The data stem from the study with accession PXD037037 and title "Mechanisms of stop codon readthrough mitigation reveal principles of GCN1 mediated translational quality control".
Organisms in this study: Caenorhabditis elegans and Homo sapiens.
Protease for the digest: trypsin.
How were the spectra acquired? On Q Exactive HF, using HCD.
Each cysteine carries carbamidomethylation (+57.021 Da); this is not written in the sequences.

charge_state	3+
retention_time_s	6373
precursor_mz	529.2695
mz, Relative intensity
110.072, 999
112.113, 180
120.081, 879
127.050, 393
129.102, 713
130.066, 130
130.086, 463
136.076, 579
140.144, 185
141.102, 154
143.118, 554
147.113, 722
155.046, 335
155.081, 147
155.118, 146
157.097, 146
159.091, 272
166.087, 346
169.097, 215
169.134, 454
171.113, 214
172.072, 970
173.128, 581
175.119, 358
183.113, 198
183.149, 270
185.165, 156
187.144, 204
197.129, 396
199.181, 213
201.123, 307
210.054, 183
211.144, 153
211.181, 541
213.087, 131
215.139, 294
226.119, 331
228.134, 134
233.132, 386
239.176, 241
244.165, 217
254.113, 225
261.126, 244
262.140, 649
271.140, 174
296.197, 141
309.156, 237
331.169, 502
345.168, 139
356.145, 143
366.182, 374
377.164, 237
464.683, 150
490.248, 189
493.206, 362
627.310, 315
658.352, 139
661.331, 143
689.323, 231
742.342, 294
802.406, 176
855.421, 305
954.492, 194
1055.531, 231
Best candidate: GNVM(ox)LTVLDHIDDK, probability 99%
Modified residues: oxidation on M4; Error: +3.1 ppm; Intensity explained: 35%; Backbone bonds with an ion: 11 of 13; From protein: Nuclear RNA export factor 1 (nxf-1, Q9XVS7); Observed mass: 1584.787 Da
Assignments:
  110.072 H immonium
  172.072 b2
  147.113 y1
  129.102 y1-H2O
  262.140 y2
  130.086 y1-NH3
  155.046 b2-NH3
  627.310 y5
  855.421 y7
  742.342 y6
  377.164 y3
  1055.531 y9
  254.113 b3-NH3
  954.492 y8
  490.248 y4
  271.140 b3